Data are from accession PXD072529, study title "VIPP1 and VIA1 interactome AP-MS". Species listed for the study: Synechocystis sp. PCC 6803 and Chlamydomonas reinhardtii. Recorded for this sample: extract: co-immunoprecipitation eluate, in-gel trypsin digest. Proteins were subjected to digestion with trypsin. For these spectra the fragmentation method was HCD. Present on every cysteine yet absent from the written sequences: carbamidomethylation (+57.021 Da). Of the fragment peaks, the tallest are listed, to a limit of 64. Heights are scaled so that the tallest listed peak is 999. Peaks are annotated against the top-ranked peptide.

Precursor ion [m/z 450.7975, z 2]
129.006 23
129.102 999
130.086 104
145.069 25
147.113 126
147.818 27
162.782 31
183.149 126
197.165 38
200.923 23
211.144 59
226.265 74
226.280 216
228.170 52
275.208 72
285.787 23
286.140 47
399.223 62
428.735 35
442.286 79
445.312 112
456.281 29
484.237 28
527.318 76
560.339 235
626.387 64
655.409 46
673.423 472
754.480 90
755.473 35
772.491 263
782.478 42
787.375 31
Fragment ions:
y1-H2O 129.102
y6 673.423
y7 772.491
y5 560.339
y1 147.113
y4 445.312
y1-NH3 130.086
b7 754.480
prec-NH3²⁺ 442.286
y2 275.208
b6 626.387
internal-LN(+0.98)GL 399.223
b2-NH3 211.144
b2 228.170
internal-LN(+0.98)G 286.140
b4 456.281
Proposed peptides:
* KVLN(+0.98)GLKK	0.99
Calculated mass: 899.5804 Da; Error: +0.0 ppm; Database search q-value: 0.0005; Source protein: Large ribosomal subunit protein eL14 domain-containing protein (CHLRE_17g701200v5, A8IQE3); Protein's organism: Chlamydomonas reinhardtii; Precursor neutral mass: 899.580 Da; Residues whose order the peaks leave open: G5-L6